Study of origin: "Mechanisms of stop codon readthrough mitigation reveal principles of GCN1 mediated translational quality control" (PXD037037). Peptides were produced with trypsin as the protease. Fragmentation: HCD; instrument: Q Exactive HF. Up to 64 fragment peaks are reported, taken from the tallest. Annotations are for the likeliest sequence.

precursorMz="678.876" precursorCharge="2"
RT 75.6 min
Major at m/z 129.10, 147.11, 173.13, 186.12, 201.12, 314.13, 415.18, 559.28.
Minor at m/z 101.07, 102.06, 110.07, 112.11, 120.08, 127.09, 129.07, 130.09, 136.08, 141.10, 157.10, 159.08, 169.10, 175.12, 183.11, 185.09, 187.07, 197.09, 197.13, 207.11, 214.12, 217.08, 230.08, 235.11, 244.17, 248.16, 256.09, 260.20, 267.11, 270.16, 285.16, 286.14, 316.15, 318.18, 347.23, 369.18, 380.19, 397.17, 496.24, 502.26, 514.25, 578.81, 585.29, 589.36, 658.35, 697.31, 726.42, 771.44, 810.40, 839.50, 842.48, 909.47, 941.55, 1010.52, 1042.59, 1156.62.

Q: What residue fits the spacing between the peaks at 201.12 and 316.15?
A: The difference is 115.03, which corresponds to aspartate (D), residue mass 115.03.

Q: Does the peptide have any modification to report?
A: No, there is none to report.

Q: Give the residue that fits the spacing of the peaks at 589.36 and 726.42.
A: Spacing 137.06 -> histidine (H), residue mass 137.06.

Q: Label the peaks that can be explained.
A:
173.13 a2
147.11 y1
129.10 y1-H2O
201.12 b2
248.16 y2
130.09 y1-NH3
1156.62 y10
110.07 immonium H
726.42 y6
102.06 immonium E
316.15 b3
380.19 internal LHE
578.81 y10²⁺
1010.52 b9
589.36 y5
183.11 b2-H2O
839.50 y7
347.23 y3

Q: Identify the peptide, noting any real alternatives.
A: TVDTTLHEIVTK (almost certain, 99%)

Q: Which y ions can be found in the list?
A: y1, y2, y3, y5, y6, y7 and y10.

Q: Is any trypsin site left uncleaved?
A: Zero missed sites.

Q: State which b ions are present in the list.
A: b2, b3 and b9.

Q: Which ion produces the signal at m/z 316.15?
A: The peak at m/z 316.15 is b3: the first 3 residues (TVD), charge 1+.